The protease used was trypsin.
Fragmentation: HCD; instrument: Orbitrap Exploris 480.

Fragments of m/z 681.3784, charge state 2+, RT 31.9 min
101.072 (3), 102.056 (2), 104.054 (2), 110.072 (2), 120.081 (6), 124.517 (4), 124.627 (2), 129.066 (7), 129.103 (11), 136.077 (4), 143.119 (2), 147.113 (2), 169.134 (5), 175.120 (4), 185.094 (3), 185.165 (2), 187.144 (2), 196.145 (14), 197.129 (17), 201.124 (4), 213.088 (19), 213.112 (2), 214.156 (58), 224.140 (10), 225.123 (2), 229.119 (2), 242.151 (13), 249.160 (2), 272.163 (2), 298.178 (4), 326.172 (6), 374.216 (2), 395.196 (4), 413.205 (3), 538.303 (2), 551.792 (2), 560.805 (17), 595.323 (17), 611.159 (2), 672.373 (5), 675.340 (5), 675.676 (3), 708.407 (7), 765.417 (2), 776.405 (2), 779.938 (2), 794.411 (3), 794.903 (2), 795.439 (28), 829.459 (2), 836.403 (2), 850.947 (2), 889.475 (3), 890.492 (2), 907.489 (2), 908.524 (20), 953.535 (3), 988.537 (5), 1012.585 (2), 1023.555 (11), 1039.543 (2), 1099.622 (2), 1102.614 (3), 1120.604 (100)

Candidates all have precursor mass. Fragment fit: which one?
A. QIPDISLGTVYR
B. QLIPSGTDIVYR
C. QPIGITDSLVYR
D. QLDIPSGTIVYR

Choice A, QIPDISLGTVYR.

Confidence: 99%
Labelled peaks: a1 101.072; imm Y 136.077; y1 175.120; internal PD-CO 185.094; internal IS 201.124; internal PD 213.088; a2 214.156; b2-H2O 224.140; b2-NH3 225.123; internal DI 229.119; b2 242.151; internal LGT 272.163; internal IPD 326.172; internal PDIS 413.205; y4 538.303; y10++ 560.805; y5 595.323; parent-H2O++ 672.373; y6 708.407; y7 795.439; b9-H2O 907.489; y8 908.524; y9 1023.555; y10 1120.604